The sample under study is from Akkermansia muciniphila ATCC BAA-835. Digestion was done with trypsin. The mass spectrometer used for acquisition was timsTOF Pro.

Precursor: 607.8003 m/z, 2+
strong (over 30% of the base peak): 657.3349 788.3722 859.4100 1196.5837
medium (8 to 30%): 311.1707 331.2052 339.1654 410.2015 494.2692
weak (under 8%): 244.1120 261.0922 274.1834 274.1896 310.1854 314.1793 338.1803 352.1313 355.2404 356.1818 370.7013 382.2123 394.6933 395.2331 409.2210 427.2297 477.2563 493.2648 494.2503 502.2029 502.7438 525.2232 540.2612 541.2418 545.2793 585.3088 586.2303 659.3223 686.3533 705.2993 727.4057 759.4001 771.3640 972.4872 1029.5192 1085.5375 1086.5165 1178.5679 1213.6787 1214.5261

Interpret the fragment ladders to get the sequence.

The precursor appears at m/z 607.8003 with charge 2+; its neutral mass is 1213.586 Da.

For the y series, read from the C-terminus and start from water plus a proton (19.018):
y2 274.1896: +255.1718 = possibly R + V
y3 331.2052: +57.0156 = G
y4 494.2692: +163.0640 = Y
y5 657.3349: +163.0657 = Y
y6 788.3722: +131.0373 = M
y7 859.4100: +71.0378 = A
y8 972.4872: +113.0772 = L/I
y9 1029.5192: +57.0320 = G
Difference between MH+ and the last y ion: 185.07 = possibly A + N, or G + Q

These singly charged ions give only part of the sequence: {185.07}GLAMYYG{255.1718}. L is written for L/I.

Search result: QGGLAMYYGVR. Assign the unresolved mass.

185.07 Da is QG, whose residues add up to 185.080.
255.1718 Da is VR, whose residues add up to 255.170.
The whole peptide comes to 1213.591 Da, against 1213.586 measured.

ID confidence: very high
Peak labels: 274.19 is y2, 314.18 is y3-NH3, 331.21 is y3, 338.18 is b4-H2O, 339.17 is b4-NH3, 394.69 is y6^2, 409.22 is b5-H2O, 410.20 is b5-NH3, 427.23 is b5, 494.27 is y4, 540.26 is b6-H2O, 541.24 is b6-NH3, 657.33 is y5, 771.36 is y6-NH3, 788.37 is y6, 859.41 is y7, 972.49 is y8, 1029.52 is y9